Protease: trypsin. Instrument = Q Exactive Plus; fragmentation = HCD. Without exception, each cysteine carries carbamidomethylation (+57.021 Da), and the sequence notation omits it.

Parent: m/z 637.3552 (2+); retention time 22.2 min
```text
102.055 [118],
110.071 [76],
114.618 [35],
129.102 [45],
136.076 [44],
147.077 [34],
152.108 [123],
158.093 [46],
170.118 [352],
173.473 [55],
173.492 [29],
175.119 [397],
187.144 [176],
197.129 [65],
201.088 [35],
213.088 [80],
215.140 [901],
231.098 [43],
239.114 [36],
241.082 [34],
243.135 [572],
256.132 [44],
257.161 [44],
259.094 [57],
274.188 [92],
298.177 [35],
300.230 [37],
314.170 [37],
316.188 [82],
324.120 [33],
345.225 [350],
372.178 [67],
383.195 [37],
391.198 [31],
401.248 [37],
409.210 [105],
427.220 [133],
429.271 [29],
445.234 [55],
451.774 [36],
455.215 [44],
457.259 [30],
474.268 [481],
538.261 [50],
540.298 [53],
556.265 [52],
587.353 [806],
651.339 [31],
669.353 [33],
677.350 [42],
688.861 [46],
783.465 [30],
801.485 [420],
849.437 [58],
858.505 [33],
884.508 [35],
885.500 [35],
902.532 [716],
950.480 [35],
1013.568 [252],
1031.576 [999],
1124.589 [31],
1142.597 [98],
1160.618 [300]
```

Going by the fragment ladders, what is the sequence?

Charge 2+ and m/z 637.3552 put the neutral mass of the precursor at 1272.696 Da.

Series: y; read from: C-terminus; start: water plus a proton (19.018):
y1 175.119: +156.101 = R
y2 274.188: +99.069 = V
y3 345.225: +71.037 = A
y4 474.268: +129.043 = E
y5 587.353: +113.085 = L/I
y ion 801.485: +214.132 = possibly L/I + T
y ion 902.532: +101.047 = T
y ion 1031.576: +129.044 = E
y ion 1160.618: +129.042 = E
Step from the last y ion to MH+: 113.09 = L/I

b series | from N-terminus | start H+ (1.007):
b2 243.135: +242.128 = possibly E + L/I, or K + N
b3 372.178: +129.043 = E

Together the steps give LEET<214.132>LEAVR, with each open stretch written as its mass. Leu and Ile weigh the same, so both are written L.

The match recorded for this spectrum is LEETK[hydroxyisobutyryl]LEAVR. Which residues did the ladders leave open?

214.132: K[hydroxyisobutyryl], 214.132 by calculation
Total: 1272.693 Da calculated, 1272.696 Da from the precursor.

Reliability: strong, 90%
Ion assignments:
175.119: y1
274.188: y2
345.225: y3
474.268: y4
587.353: y5
801.485: y6
401.248: y6^2+
902.532: y7
451.774: y7^2+
1031.576: y8
1160.618: y9
243.135: b2
372.178: b3
158.093: y1-NH3
257.161: y2-NH3
885.500: y7-NH3
1013.568: y8-H2O
455.215: b4-H2O
669.353: b5-H2O
215.140: a2
201.088: internal EA
213.088: internal ET-H2O
231.098: internal ET
241.082: internal EE-H2O
259.094: internal EE
298.177: internal TK[hydroxyisobutyryl]-H2O
314.170: internal LEA
316.188: internal TK[hydroxyisobutyryl]
429.271: internal TK[hydroxyisobutyryl]L
102.055: Imm-E